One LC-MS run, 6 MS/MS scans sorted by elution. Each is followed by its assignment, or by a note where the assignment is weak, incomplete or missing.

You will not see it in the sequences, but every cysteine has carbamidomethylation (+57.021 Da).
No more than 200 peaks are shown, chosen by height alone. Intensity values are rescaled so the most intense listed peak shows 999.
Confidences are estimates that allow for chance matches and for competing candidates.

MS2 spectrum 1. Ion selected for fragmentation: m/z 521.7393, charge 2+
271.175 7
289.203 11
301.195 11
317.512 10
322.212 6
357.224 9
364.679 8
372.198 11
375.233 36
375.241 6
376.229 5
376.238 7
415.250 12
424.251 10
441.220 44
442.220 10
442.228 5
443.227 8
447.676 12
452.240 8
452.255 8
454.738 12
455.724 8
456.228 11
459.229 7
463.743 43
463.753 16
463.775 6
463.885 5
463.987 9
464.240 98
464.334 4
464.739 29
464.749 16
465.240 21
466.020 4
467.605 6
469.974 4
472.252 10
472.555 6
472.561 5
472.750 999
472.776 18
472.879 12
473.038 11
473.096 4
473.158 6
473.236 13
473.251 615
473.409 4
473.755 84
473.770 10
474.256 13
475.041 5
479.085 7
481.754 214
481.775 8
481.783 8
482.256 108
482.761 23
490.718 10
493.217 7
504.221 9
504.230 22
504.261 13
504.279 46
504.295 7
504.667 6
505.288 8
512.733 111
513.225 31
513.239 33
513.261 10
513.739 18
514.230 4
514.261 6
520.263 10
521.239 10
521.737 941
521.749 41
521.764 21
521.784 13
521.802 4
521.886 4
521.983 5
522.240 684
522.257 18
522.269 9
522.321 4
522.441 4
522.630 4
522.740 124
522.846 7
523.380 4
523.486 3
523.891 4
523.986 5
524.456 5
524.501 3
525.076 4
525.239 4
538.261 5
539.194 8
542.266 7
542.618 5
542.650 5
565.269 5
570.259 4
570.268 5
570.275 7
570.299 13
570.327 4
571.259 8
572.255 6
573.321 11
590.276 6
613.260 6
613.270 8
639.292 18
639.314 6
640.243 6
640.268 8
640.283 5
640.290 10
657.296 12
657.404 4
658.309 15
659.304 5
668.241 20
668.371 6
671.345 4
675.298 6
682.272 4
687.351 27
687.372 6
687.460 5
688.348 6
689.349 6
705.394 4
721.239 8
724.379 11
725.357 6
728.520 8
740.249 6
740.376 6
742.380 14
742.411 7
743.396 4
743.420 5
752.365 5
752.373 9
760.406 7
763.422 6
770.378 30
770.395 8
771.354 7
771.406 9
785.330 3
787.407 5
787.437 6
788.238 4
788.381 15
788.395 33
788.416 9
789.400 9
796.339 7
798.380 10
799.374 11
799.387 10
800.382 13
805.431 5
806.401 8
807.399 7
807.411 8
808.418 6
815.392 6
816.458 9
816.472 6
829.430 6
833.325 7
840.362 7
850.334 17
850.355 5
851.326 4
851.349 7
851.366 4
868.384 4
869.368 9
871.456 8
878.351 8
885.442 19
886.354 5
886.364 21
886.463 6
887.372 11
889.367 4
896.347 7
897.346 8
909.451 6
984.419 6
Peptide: RTNS[Phospho]ESLR
Posterior probability: 98%
Modified residues: phosphorylation on S4
Chemical formula: C37H68N15O18P
Monoisotopic mass: 1041.4604 Da
Bonds covered: 4 of 7
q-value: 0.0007
Precursor neutral mass: 1041.464 Da
Residues whose order the peaks leave open: T2-N3, S6-R8
Fragment annotation: 271.175 [y2-NH3+] | 357.224 [y3-H2O+] | 372.198 [b3+] | 375.233 [y3+] | 376.238 [y3+ isotope] | 441.220 [b4-H3PO4+] | 442.220 [b4-H3PO4+ isotope] | 472.750 [p-H3PO4++] | 504.279 [y4+] | 512.733 [p-H2O++] | 513.225 [p-NH3++] | 513.239 [p-H2O++ isotope] | 513.739 [p-H2O++ 2nd isotope] | 521.737 [p++] | 539.194 [b4+] | 570.259 [b5-H3PO4+] | 640.243 [a5+] | 657.296 [b6-H3PO4+] | 668.241 [b5+] | 770.378 [b7-H3PO4+] | 788.395 [y7-H3PO4+] | 789.400 [y7-H3PO4+ isotope] | 851.326 [b7-NH3+] | 886.364 [y7+] | 887.372 [y7+ isotope]

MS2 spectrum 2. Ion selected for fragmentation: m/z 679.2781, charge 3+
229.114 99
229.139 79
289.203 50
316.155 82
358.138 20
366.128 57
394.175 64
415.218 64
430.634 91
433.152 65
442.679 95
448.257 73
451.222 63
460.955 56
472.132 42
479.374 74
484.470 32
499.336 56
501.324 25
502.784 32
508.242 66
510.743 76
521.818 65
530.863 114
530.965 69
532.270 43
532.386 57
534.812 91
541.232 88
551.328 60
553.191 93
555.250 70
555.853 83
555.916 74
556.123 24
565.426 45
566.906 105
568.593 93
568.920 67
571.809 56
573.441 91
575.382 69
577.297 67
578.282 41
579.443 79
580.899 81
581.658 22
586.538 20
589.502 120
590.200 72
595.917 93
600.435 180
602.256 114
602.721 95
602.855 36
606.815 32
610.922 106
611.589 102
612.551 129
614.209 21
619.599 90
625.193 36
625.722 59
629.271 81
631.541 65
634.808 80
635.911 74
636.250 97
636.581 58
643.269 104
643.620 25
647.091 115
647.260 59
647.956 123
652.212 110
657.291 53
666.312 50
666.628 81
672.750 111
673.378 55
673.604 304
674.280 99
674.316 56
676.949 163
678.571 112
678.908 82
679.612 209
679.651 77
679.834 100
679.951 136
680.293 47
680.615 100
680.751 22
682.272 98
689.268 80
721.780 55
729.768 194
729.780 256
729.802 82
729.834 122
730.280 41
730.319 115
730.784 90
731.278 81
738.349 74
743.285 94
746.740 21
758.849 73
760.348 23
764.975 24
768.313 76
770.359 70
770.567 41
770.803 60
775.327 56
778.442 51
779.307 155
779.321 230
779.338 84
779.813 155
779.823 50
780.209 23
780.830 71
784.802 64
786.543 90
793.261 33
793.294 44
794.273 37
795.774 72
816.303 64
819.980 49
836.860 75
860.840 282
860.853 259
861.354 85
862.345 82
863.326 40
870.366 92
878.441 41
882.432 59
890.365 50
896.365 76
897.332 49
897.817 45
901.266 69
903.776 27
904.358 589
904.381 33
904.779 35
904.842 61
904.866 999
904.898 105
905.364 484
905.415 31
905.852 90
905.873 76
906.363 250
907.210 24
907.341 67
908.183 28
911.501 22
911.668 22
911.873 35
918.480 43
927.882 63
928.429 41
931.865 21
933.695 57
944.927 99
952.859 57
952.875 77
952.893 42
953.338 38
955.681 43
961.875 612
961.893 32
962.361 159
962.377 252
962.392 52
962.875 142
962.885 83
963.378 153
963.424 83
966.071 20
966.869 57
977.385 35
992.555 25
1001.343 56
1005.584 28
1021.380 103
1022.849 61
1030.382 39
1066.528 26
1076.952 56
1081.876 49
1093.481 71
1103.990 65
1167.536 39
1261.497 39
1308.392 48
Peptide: LDSYVNADHDLY[Phospho]CNTR
Posterior probability: 90%
Modified residues: phosphorylation on Y12
Chemical formula: C82H123N24O33PS
Monoisotopic mass: 2034.8143 Da
Bonds covered: 8 of 15
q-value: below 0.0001
Precursor neutral mass: 2034.812 Da
Residues whose order the peaks leave open: A7-H9, D10-L11, Y12-R16
Fragment annotation: 229.114 [b2+] | 316.155 [b3+] | 366.128 [DSY internal] | 578.282 [b5+] | 672.750 [y10++] | 673.604 [p-NH3+++] | 674.316 [b6-H2O+] | 729.780 [y11++] | 730.280 [y11++ isotope] | 770.803 [y12-NH3++] | 779.307 [y12++] | 779.813 [y12++ isotope] | 793.261 [y5+] | 860.840 [y13++] | 904.358 [y14++] | 952.875 [y15-H2O++] | 961.875 [y15++] | 962.377 [y15++ isotope] | 962.875 [y15++ 2nd isotope] | 962.885 [y15++ 2nd isotope] | 963.378 [y15++ 3rd isotope] | 1021.380 [y7+]

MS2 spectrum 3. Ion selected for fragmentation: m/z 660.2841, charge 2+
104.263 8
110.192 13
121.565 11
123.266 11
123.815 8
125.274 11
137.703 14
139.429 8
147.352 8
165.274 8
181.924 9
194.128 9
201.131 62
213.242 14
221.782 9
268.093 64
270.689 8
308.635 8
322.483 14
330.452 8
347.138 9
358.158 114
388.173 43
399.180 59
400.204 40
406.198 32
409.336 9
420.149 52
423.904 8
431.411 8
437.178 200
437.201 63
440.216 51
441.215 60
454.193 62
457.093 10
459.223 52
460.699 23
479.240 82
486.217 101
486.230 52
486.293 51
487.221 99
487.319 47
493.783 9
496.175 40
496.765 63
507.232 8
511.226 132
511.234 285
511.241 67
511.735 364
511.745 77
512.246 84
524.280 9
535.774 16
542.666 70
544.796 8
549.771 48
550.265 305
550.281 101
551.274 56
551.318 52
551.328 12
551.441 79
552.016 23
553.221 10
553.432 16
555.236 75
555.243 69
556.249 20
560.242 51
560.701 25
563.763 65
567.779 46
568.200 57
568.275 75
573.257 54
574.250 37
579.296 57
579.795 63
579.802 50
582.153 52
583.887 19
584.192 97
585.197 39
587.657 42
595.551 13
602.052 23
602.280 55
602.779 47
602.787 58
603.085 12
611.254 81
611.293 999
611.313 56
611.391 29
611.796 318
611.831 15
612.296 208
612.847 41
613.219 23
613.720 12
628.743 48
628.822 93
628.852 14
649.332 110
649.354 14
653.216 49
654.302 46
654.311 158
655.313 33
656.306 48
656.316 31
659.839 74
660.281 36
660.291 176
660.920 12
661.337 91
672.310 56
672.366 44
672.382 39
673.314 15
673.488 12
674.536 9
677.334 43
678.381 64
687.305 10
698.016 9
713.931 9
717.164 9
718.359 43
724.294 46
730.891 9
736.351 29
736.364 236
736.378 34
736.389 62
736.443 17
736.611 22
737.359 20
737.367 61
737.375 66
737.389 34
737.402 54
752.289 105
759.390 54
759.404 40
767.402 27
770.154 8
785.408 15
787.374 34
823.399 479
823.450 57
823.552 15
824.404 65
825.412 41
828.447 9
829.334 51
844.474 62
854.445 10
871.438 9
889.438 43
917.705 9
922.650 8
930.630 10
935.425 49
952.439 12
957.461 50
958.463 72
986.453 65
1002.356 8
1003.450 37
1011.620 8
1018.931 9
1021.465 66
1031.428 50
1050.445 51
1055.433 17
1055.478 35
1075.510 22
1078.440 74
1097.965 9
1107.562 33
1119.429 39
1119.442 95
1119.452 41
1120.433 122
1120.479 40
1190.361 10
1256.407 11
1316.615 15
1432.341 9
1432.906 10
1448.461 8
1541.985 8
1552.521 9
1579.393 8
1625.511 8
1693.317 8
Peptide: SLS[Phospho]ESSVIM[Oxidation]DR
Posterior probability: 99%
Modified residues: phosphorylation on S3 and oxidation on M9
Chemical formula: C49H87N14O24PS
Monoisotopic mass: 1318.5476 Da
Bonds covered: 7 of 10
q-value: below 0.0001
Precursor neutral mass: 1318.554 Da
Residues whose order the peaks leave open: S1-L2, M9-R11
Fragment annotation: 399.180 [b4-H3PO4+] | 420.149 [y3-NH3+] | 437.178 [y3+] | 486.217 [b5-H3PO4+] | 511.234 [y9-H3PO4++] | 511.735 [y9-H3PO4++ isotope] | 550.265 [y4+] | 567.779 [y10-H3PO4++] | 573.257 [b6-H3PO4+] | 584.192 [b5+] | 585.197 [b5+ isotope] | 611.293 [p-H3PO4++] | 611.796 [p-H3PO4++ isotope] | 612.296 [p-H3PO4++ 2nd isotope] | 649.332 [y5+] | 653.216 [b6-H2O+] | 660.281 [p++] | 672.310 [b7-H3PO4+] | 672.366 [y6-CH4SO+] | 673.314 [b7-H3PO4+ isotope] | 718.359 [y6-H2O+] | 736.364 [y6+] | 752.289 [b7-H2O+] | 785.408 [b8-H3PO4+] | 823.399 [y7+] | 824.404 [y7+ isotope] | 825.412 [y7+ 2nd isotope] | 935.425 [y8-NH3+] | 952.439 [y8+] | 1021.465 [y9-H3PO4+] | 1055.433 [y9-CH4SO+] | 1119.442 [y9+]

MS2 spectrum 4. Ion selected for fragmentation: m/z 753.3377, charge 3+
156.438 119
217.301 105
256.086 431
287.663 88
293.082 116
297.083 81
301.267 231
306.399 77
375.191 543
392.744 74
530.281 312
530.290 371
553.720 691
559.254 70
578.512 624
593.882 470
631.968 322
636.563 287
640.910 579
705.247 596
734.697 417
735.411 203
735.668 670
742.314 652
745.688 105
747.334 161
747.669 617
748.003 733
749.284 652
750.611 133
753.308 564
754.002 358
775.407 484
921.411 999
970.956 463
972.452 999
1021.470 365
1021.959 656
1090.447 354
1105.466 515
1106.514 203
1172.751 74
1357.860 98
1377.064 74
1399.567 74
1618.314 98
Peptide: DTTVISHSPNTSY[Phospho]DTALEAR
Posterior probability: 90%
Modified residues: phosphorylation on Y13
Chemical formula: C91H145N26O39P
Monoisotopic mass: 2256.9900 Da
Bonds covered: 7 of 19
Precursor neutral mass: 2256.991 Da
Residues whose order the peaks leave open: D1-T2, S6-T11, S12-Y13, D14-L17, E18-R20
Fragment annotation: 375.191 [y3+] | 530.281 [b5+] | 742.314 [b13++] | 747.334 [p-H2O+++] | 747.669 [p-NH3+++] | 748.003 [p-NH3+++ isotope] | 775.407 [y7+] | 921.411 [y16++] | 970.956 [y17++] | 1021.470 [y18++] | 1105.466 [y9+] | 1399.567 [y12-H2O+]

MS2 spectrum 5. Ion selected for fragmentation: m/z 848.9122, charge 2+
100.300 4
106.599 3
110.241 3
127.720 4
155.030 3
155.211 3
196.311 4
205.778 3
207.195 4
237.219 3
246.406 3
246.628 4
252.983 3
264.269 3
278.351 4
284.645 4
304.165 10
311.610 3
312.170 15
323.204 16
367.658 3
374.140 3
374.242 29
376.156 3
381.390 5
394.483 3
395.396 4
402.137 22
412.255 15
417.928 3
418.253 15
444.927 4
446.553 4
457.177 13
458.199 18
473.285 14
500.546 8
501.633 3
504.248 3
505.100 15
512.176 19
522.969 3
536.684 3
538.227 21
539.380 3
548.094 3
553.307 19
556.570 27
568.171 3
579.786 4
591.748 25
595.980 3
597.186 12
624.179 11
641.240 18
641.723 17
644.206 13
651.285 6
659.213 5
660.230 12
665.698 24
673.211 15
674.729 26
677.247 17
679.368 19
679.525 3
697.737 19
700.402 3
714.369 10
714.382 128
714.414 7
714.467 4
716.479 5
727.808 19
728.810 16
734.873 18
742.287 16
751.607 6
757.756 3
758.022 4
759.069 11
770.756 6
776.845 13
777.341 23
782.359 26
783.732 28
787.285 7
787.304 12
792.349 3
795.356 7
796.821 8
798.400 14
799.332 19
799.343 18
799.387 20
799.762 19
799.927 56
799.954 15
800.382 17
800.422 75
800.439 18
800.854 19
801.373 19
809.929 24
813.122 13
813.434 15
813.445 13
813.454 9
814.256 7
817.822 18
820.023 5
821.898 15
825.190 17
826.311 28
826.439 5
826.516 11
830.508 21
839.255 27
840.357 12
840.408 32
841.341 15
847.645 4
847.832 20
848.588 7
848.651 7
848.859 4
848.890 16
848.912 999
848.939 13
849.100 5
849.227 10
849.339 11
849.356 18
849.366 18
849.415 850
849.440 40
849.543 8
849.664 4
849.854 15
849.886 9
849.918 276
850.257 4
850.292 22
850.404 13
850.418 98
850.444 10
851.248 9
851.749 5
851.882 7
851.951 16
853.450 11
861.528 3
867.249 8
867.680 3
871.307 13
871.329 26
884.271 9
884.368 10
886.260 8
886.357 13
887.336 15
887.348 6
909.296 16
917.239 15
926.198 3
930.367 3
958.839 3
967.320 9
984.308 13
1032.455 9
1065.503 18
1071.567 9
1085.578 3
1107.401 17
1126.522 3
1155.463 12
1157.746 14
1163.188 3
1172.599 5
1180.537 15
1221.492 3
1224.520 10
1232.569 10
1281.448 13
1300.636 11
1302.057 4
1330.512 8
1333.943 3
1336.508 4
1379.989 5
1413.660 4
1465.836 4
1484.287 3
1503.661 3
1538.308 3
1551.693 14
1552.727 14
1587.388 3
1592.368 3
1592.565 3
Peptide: TES[Phospho]RSTEPELIQVK
Posterior probability: 35%
Next best: TESRS[Phospho]TEPELIQVK [30%]; TESRST[Phospho]EPELIQVK [15%]; T[Phospho]ESRSTEPELIQVK [5%]
Precursor neutral mass: 1695.810 Da
Fragment annotation under the best match: 374.242 [y3+] | 641.240 [b5+] | 742.287 [b6+] | 798.400 [y13++] | 799.927 [p-H3PO4++] | 800.422 [p-H3PO4++ isotope] | 826.516 [y7+] | 840.408 [p-NH3++] | 871.329 [b7+]

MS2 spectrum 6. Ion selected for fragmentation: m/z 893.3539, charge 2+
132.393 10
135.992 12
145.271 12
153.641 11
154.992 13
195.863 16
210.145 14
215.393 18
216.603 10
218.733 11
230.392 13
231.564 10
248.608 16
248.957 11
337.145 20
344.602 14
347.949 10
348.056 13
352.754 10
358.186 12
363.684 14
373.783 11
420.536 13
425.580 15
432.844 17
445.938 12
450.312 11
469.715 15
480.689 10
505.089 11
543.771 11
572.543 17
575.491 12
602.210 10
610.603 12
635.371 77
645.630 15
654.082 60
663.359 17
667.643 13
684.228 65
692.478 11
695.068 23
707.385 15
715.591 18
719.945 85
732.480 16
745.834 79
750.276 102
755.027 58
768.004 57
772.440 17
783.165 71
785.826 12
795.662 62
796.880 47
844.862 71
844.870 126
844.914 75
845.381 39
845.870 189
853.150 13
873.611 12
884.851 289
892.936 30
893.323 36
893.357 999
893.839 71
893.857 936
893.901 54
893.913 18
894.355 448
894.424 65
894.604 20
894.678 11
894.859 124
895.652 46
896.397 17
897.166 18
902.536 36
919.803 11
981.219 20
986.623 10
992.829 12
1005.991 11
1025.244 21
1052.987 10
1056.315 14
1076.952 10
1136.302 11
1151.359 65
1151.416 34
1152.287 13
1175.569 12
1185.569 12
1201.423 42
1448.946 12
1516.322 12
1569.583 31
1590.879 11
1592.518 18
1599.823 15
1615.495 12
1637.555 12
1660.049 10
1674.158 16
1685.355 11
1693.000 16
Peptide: RNSSEAS[Phospho]S[Phospho]GDFLDLK
Posterior probability: 25%
Next best: RNSS[Phospho]EAS[Phospho]SGDFLDLK [15%]; RNSS[Phospho]EASS[Phospho]GDFLDLK [15%]; other [45%]
Precursor neutral mass: 1784.693 Da
Fragment annotation under the best match: 358.186 [b3+] | 635.371 [y5+] | 884.851 [p-NH3++] | 893.357 [p++] | 893.857 [p++ isotope] | 894.355 [p++ 2nd isotope] | 1151.359 [b10+]

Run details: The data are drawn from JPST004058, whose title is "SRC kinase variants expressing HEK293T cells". The material is from Homo sapiens. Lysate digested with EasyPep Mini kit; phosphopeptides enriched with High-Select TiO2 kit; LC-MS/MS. Sample details: strain: HEK293T; material: cell lysate; extract: TiO2 phosphopeptide enrichment. The enzyme used for digestion was trypsin.